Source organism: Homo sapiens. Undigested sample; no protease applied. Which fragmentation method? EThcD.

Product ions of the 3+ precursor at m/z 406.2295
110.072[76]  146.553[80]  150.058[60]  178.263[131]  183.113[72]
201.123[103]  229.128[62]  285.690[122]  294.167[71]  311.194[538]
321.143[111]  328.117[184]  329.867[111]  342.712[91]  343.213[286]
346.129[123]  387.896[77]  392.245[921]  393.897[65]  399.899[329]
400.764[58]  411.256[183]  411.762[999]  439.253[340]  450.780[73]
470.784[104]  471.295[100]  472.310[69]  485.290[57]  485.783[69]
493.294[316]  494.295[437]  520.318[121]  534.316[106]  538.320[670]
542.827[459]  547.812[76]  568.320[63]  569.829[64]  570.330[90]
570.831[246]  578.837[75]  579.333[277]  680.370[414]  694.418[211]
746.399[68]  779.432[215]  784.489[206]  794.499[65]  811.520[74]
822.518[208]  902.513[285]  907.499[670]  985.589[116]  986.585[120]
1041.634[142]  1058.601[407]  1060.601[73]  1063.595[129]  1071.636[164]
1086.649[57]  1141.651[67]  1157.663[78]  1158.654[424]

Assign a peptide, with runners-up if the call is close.
1) HRQVRKYVM (confidence 99%)

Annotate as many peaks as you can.
150.058 -> y(1), 680.370 -> z(5), 779.432 -> z(6), 907.499 -> z(7), 1063.595 -> z(8), 294.167 -> b(2), 534.316 -> b(8)^2+, 311.194 -> c(2), 439.253 -> c(3), 538.320 -> c(4), 694.418 -> c(5), 822.518 -> c(6), 411.762 -> c(6)^2+, 985.589 -> c(7), 493.294 -> c(7)^2+, 542.827 -> c(8)^2+, 110.072 -> imm. H, 986.585 -> c(7) isotope

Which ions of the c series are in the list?
c2, c3, c4, c5, c6, c7 and c8.

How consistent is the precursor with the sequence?
The m/z calculates to 406.2292, so the error is +0.6 ppm.

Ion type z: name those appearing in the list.
z5, z6, z7 and z8.

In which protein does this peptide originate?
Methionine aminopeptidase 2 (METAP2, P50579), residues 176 to 184.